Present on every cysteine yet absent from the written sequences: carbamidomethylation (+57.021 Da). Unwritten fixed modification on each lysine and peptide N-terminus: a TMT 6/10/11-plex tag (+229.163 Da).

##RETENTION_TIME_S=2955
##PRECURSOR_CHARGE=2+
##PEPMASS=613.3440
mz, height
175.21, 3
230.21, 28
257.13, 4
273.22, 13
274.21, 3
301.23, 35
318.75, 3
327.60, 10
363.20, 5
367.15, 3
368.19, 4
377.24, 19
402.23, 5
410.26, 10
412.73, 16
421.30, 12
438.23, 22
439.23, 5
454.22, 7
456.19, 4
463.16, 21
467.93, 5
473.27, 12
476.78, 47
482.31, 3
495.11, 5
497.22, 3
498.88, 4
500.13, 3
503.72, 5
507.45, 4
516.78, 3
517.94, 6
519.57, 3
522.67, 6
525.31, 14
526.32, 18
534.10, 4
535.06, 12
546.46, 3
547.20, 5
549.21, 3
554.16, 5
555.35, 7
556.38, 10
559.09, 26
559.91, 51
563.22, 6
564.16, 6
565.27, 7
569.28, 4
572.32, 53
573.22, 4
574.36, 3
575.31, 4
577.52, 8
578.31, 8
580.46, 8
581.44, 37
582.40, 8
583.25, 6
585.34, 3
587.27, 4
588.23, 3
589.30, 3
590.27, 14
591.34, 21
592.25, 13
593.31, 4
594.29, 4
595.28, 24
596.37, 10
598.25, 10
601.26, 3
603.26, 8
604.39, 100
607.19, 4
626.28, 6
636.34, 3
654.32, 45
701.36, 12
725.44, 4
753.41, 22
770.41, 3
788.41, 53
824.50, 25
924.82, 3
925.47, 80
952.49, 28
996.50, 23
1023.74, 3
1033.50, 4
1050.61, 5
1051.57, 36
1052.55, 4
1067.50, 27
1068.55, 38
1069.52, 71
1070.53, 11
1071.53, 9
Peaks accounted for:
175.21,y1
274.21,y2
402.23,y3
473.27,y4
572.32,y5
701.36,y6
788.41,y7
925.47,y8
463.16,y8^2+
301.23,b1
438.23,b2
525.31,b3
654.32,b4
753.41,b5
377.24,b5^2+
824.50,b6
412.73,b6^2+
952.49,b7
476.78,b7^2+
1051.57,b8
526.32,b8^2+
257.13,y2-NH3
555.35,y5-NH3
770.41,y7-H2O
636.34,b4-H2O
1033.50,b8-H2O
273.22,a1
410.26,a2
497.22,a3
725.44,a5
604.39,precursor-H2O^2+
439.23,b2 isotope
573.22,y5 isotope
1052.55,b8 isotope
Proposed peptide: AHSEVAQVR
ID confidence: 0.99
Calculated mass: 1224.6778 Da
Precursor error: -3.5 ppm
Cleavages seen: 8 of 8
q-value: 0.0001
Protein: Ankycorbin (Rai14, Q5U312)
Protein positions: 815-823
Organism: Rattus norvegicus

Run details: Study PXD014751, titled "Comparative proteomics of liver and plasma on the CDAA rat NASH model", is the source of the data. The sample material stems from Rattus norvegicus. Recorded for this sample: strain: Han Wistar (RjHan:WI); time: 12 weeks on diet; diet: CDAA and CSAA animals mixed in one TMT plex. The digestion used trypsin. The instrument in this experiment was Orbitrap Fusion Lumos; ions were fragmented by CID. Fragment tolerance: 0.5 m/z.